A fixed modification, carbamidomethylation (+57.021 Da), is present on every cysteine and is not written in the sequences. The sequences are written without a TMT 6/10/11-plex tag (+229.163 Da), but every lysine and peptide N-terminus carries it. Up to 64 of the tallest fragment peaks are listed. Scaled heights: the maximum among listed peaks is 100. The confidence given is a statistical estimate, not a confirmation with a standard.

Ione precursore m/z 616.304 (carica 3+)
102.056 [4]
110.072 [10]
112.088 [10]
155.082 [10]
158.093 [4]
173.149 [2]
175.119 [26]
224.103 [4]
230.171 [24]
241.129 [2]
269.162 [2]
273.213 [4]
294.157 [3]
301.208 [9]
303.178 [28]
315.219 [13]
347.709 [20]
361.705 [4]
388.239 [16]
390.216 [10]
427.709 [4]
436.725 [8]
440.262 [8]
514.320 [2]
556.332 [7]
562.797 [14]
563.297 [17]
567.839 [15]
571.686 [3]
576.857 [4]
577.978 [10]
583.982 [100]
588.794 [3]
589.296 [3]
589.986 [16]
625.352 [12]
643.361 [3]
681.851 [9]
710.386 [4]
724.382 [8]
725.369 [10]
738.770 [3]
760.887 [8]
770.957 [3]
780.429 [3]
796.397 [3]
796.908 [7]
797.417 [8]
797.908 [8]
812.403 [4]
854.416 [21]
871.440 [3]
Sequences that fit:
  ASPAS(+79.97)PGVPGREEQR (99%)
Modifications: phosphorylation on S5
Chemical formula: C71[13C]4H125N23[15N]O28P
Explained intensity: 38%
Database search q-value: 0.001
Order taken from the database: P3-A4, P6-V8, P9-E13
Interpreted peaks:
102.056 [4] [imm. E]
110.072 [10] [?]
112.088 [10] [imm. R-NH3]
155.082 [10] [?]
158.093 [4] [y1-NH3+]
173.149 [2] [?]
175.119 [26] [y1+]
224.103 [4] [?]
230.171 [24] [whole tag]
241.129 [2] [?]
269.162 [2] [?]
273.213 [4] [a1+]
294.157 [3] [?]
301.208 [9] [b1+]
303.178 [28] [y2+]
315.219 [13] [?]
347.709 [20] [?]
361.705 [4] [?]
388.239 [16] [b2+]
390.216 [10] [?]
427.709 [4] [y7-NH3++]
436.725 [8] [?]
440.262 [8] [?]
514.320 [2] [?]
556.332 [7] [b4+]
562.797 [14] [y10++]
563.297 [17] [y10++ iso1]
567.839 [15] [?]
571.686 [3] [?]
576.857 [4] [?]
577.978 [10] [?]
583.982 [100] [?]
588.794 [3] [?]
589.296 [3] [?]
589.986 [16] [?]
625.352 [12] [b5-H3PO4+]
643.361 [3] [?]
681.851 [9] [?]
710.386 [4] [?]
724.382 [8] [?]
725.369 [10] [?]
738.770 [3] [?]
760.887 [8] [?]
770.957 [3] [?]
780.429 [3] [?]
796.397 [3] [?]
796.908 [7] [?]
797.417 [8] [?]
797.908 [8] [?]
812.403 [4] [?]
854.416 [21] [y7-NH3+]
871.440 [3] [y7+]

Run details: Sampled organism(s): Mus musculus. The proteins underwent trypsin digestion. Precursors were fragmented using HCD.